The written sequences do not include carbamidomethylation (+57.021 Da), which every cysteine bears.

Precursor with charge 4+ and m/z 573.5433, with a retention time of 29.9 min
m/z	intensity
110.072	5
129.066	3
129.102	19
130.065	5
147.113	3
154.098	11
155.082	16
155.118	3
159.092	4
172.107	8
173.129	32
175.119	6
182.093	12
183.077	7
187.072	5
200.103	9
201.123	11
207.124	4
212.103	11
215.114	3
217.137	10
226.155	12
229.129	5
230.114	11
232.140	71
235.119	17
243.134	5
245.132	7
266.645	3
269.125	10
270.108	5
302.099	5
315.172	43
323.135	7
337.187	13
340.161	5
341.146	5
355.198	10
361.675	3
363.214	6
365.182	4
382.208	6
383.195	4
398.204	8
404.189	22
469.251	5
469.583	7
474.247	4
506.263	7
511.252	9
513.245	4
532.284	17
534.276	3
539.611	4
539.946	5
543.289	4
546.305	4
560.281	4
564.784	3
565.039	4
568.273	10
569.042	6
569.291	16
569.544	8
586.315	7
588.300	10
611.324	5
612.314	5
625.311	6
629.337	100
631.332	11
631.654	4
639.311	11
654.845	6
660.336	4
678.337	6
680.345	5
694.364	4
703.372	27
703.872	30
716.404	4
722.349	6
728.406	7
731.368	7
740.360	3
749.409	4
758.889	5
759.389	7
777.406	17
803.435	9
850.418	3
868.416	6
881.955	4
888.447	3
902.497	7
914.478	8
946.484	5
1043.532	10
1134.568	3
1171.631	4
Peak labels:
y1	175.119
y2	232.140
y4	404.189
y5	532.284
y5^2+	266.645
y6	629.337
y6^2+	315.172
y7	728.406
y8	914.478
y9	1043.532
y10	1171.631
y10^2+	586.315
y11^2+	654.845
y12^2+	703.372
y12^3+	469.251
y16^2+	881.955
y16^3+	588.300
y17^2+	946.484
b2	200.103
y2-NH3	215.114
y6-H2O	611.324
y6-NH3	612.314
y12-H2O^2+	694.364
y13-NH3^2+	758.889
b2-H2O	182.093
b2-NH3	183.077
b3-H2O	269.125
b3-NH3	270.108
b4-H2O	382.208
b4-NH3	383.195
b5-H2O	511.252
b6-H2O	568.273
b7-H2O	639.311
b8-H2O	740.360
b9-H2O	868.416
a2	172.107
precursor-H2O^4+	569.042
internal GA	129.066
internal SL-CO	173.129
internal EG	187.072
internal SL	201.123
internal PH-CO	207.124
internal TQ-H2O	212.103
internal PK	226.155
internal TQ	230.114
internal PH	235.119
internal LE	243.134
internal PHK	363.214
internal ATQP	398.204
internal PHKEW	678.337
internal PHKEWV	777.406
H immonium	110.072
W immonium	159.092
y12^3+ 13C	469.583
y12^2+ 13C	703.872
y13-NH3^2+ 13C	759.389
Possible identities:
1. QASLEGATQPHKEWVPKGDGR | 99%
Modified residues: none | Chemical formula: C99H155N31O32 | Calculated monoisotopic mass: 2290.1454 Da | Precursor error: -0.6 ppm | Residues whose order the peaks leave open: Q1-A2, S3-L4, G6-Q9, G18-D19

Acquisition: Source species: Homo sapiens. The protease here was trypsin. Ions fragmented via HCD.